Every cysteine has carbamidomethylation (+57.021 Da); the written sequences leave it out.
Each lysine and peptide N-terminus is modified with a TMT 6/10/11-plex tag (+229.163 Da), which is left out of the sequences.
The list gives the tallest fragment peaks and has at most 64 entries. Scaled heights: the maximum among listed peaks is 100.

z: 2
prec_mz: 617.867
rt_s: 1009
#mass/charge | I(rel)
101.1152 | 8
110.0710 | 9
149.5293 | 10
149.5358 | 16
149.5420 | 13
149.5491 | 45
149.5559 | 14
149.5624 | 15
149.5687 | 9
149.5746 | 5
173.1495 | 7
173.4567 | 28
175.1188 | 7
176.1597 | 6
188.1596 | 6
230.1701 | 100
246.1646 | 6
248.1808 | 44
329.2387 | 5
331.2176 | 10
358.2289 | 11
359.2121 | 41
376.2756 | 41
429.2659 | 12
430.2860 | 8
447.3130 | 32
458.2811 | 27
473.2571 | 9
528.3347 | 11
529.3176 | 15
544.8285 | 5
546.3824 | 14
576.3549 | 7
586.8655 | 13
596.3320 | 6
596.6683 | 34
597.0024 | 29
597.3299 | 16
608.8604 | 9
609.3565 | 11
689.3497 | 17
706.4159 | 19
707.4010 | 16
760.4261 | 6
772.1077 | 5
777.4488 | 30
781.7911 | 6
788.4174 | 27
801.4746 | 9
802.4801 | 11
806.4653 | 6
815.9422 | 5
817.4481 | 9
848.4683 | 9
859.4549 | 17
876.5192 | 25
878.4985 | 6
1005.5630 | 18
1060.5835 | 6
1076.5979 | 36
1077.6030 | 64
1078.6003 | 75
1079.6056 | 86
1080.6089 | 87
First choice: EVACVAK, near certain
Mods: only the fixed ones
Elemental formula: C48[13C]8H97N11[15N]2O15S
Monoisotopic mass: 1233.7157 Da
Matched intensity: 34%
Bond coverage: 6 of 6
Taxon: Homo sapiens
Order not shown by the fragments: none
Ions assigned: 230.1701 = tag ion, 331.2176 = a1, 359.2121 = b1, 376.2756 = y1, 430.2860 = a2, 447.3130 = y2, 458.2811 = b2, 529.3176 = b3, 546.3824 = y3, 608.8604 = parent-H2O^2, 609.3565 = parent-NH3^2, 689.3497 = b4, 706.4159 = y4, 760.4261 = y5-NH3, 777.4488 = y5, 788.4174 = b5, 859.4549 = b6, 876.5192 = y6

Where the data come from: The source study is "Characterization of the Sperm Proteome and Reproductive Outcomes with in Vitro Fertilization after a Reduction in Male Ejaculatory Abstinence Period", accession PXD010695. Sample organism: Homo sapiens. Experimental condition: material: sperm from semen; clinical group: normal. The proteins underwent trypsin digestion. Spectra were recorded on Orbitrap Fusion using HCD fragmentation.